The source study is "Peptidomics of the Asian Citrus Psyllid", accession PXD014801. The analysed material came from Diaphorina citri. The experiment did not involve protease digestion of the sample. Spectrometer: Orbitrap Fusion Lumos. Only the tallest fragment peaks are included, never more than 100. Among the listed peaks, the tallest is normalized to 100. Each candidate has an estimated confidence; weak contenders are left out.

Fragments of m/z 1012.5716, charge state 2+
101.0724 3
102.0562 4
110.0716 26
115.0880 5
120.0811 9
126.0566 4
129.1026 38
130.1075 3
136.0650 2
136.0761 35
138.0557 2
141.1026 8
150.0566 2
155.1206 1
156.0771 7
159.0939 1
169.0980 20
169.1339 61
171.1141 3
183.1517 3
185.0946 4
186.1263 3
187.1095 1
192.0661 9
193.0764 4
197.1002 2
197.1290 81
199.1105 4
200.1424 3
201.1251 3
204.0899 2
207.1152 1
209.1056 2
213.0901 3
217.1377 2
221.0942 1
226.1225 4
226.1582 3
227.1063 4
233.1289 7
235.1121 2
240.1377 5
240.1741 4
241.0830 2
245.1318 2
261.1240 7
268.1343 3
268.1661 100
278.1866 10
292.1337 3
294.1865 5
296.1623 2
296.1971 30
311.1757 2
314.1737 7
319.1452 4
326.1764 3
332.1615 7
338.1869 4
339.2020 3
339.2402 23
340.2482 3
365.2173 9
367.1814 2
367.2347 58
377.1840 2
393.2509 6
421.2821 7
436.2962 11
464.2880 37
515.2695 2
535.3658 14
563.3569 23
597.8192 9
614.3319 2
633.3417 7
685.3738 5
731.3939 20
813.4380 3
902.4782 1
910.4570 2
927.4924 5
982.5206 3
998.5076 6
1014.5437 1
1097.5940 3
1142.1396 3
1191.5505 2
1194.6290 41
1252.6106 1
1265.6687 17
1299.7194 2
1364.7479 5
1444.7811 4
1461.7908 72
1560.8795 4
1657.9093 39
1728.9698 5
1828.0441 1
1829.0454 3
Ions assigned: 338.1869 -> y2 +RY | 614.3319 -> y4 +YI | 685.3738 -> y5 +A | 813.4380 -> y6 +Q | 998.5076 -> y8 +AN | 1097.5940 -> y9 +V | 1194.6290 -> y10 +P | 597.8192 -> y10++ | 1265.6687 -> y11 +A | 633.3417 -> y11++ | 1364.7479 -> y12 +V | 1461.7908 -> y13 +P | 731.3939 -> y13++ | 1560.8795 -> y14 +V | 1657.9093 -> y15 +P | 1728.9698 -> y16 +A | 1828.0441 -> y17 +V | 197.1290 -> b2 +VP | 296.1971 -> b3 +V | 367.2347 -> b4 +A | 464.2880 -> b5 +P | 563.3569 -> b6 +V | 910.4570 -> y7-NH3 | 1444.7811 -> y13-NH3 | 278.1866 -> b3-H2O | 169.1339 -> a2 | 339.2402 -> a4 | 436.2962 -> a5 | 535.3658 -> a6 | 141.1026 -> internal AP-CO | 169.0980 -> internal AP | 171.1141 -> internal VA | 268.1661 -> internal PVA | 339.2020 -> internal APVA | 365.2173 -> internal PVAP | 393.2509 -> internal PVPV | 101.0724 -> immonium Q | 136.0761 -> immonium Y | 1829.0454 -> y17 13C
Rank 1: VPVAPVPVAPVANQAYIRY
Confidence: 99%
Close rivals: -
Molecular formula: C96H150N24O24
Monoisotopic mass: 2023.1255 Da
Backbone bonds with an ion: 14 of 18
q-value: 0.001
Protein match: Larval cuticle protein A2B-like (LOC103516677, A0A1S3DFD7)
Protein positions: 124-142
Measured neutral mass: 2023.129 Da
Order not shown by the fragments: V1-P2, A12-N13, Y16-I17, R18-Y19